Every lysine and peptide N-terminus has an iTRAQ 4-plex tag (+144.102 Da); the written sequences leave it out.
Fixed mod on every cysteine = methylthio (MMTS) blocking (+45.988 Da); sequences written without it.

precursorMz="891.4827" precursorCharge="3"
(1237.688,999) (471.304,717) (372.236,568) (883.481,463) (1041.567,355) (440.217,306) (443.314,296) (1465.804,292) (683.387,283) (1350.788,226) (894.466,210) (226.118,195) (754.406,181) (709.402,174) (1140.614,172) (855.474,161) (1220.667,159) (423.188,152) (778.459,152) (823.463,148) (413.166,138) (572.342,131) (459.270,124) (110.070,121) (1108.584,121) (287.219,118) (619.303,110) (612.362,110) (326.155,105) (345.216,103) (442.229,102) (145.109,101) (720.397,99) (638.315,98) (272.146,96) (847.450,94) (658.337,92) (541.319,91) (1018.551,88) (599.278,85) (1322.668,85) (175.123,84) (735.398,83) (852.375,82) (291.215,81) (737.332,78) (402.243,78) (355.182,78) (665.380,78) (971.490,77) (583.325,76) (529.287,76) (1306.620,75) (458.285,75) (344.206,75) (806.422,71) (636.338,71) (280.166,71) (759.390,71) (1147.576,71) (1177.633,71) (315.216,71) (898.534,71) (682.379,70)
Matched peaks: 110.07 [imm H], 145.11 [whole tag], 226.12 [PQ internal], 287.22 [a2], 315.22 [b2], 372.24 [b3], 413.17 [PDAE internal], 440.22 [PQVD internal], 443.31 [a4], 459.27 [y4], 471.30 [b4], 572.34 [y5], 665.38 [b6-H2O], 683.39 [b6], 709.40 [y6], 806.42 [y7-NH3], 823.46 [y7], 855.47 [a8], 883.48 [b8], 1041.57 [y9], 1108.58 [b10], 1140.61 [y10], 1220.67 [y11-NH3], 1237.69 [y11], 1322.67 [b12], 1350.79 [y12], 1465.80 [y13]
Candidate sequences:
- GLGVPDAEPQVDLPVFANHLNVAR (99%)
Mods: only the fixed ones | Calculated mass: 2671.4204 Da | Matched intensity: 66% | Backbone bonds with an ion: 15 of 23 | Protein's organism: Acidithiobacillus ferrooxidans | Observed mass: 2671.426 Da | Order not fixed by the main ion series: G1-L2, P5-D6, A7-E8, P9-Q10, F16-A17, N21-R24

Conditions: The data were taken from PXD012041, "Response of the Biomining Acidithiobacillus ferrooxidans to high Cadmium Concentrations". Sample from Acidithiobacillus ferrooxidans ATCC 53993. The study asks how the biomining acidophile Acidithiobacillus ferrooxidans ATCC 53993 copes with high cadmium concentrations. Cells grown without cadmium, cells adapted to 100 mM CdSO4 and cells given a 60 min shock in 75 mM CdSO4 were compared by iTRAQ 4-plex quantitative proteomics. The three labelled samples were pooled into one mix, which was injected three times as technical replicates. The protease here was trypsin. Spectrometer: TripleTOF 5600.